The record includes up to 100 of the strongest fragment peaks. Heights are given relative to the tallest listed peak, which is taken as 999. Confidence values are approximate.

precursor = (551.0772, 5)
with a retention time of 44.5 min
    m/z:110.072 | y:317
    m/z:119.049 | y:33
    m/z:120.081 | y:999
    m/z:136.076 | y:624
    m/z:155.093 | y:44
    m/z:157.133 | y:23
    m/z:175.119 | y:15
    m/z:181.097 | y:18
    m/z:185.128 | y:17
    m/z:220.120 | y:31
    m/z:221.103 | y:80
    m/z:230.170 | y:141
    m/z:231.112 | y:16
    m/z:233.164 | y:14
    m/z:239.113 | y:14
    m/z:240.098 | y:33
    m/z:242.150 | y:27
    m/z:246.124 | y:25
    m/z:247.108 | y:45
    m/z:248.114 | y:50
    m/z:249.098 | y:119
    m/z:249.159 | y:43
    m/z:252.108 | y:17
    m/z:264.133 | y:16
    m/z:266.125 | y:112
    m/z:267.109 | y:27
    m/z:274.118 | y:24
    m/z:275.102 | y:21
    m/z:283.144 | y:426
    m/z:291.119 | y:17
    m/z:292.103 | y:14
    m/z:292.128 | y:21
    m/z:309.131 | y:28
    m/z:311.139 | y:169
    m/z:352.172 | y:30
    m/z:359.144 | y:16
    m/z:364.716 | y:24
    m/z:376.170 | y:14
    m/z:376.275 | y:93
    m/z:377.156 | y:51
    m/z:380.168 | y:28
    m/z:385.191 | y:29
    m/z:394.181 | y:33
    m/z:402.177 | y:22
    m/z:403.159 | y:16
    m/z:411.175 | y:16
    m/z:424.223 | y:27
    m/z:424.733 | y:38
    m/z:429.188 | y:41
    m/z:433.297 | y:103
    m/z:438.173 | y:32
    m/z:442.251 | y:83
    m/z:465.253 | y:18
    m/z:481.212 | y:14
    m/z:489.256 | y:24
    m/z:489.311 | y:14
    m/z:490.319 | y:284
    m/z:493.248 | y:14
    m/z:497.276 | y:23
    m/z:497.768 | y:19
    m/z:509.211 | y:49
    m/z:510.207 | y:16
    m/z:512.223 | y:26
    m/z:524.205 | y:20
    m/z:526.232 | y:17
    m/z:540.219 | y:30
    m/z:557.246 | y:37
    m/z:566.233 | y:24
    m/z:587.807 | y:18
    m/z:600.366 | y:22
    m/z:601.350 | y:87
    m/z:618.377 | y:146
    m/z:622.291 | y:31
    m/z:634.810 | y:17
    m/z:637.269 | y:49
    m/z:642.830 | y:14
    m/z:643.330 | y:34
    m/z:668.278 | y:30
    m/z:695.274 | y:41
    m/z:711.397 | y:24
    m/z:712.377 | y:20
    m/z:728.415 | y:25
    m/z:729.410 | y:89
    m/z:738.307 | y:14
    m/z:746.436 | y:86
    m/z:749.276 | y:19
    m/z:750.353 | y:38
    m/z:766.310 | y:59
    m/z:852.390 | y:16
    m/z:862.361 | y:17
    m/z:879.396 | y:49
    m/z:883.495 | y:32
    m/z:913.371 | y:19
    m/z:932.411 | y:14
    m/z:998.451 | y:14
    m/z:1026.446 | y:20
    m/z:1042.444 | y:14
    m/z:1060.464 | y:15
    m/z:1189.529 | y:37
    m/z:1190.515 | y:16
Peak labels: 110.07 immonium H | 120.08 immonium F | 136.08 immonium Y | 157.13 int(LA-CO) | 185.13 int(LA) | 230.17 whole tag | 239.11 int(HE-CO) | 242.15 int(LQ) | 249.10 int(HE-H2O) | 252.11 int(NH) | 264.13 int(QY-CO) | 266.13 int(QH) | 267.11 int(HE) | 283.14 a2 | 292.13 int(QY) | 309.13 int(GNH) | 311.14 b2 | 376.28 y1 | 380.17 int(AGNH) | 394.18 int(QHQ) | 424.22 b3 | 429.19 int(YQH) | 433.30 y2 | 438.17 int(GNHE) | 442.25 y6^2+ | 490.32 y3 | 497.77 y7-NH3^2+ | 509.21 int(NHEQ) | 557.25 int(QYQH) | 587.81 y8^2+ | 600.37 y4-H2O | 601.35 y4-NH3 | 618.38 y4 | 643.33 y9-NH3^2+ | 729.41 y5-NH3 | 746.44 y5 | 883.50 y6 | 1189.53 b10
Top candidate: FYLAGNHEQEFLQYQHQQGGK[+229.1629]
How sure: 0.99
Chemical formula: C122[13C]4H180N33[15N]O36
Theoretical neutral mass: 2750.3404 Da
Mass error: +3.3 ppm
Precursor neutral mass: 2750.350 Da
Order not fixed by the main ion series: F1-Y2, A4-E10, F11-Q13, Y14-Q15

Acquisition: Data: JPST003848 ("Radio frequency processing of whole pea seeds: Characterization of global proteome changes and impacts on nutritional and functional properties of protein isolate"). Organism of origin: Lathyrus oleraceus subsp. oleraceus. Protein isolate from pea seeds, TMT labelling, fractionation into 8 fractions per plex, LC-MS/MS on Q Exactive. Recorded for this sample: material: seed protein isolate. Protease: trypsin. Spectra were acquired by HCD fragmentation; the instrument was Q Exactive.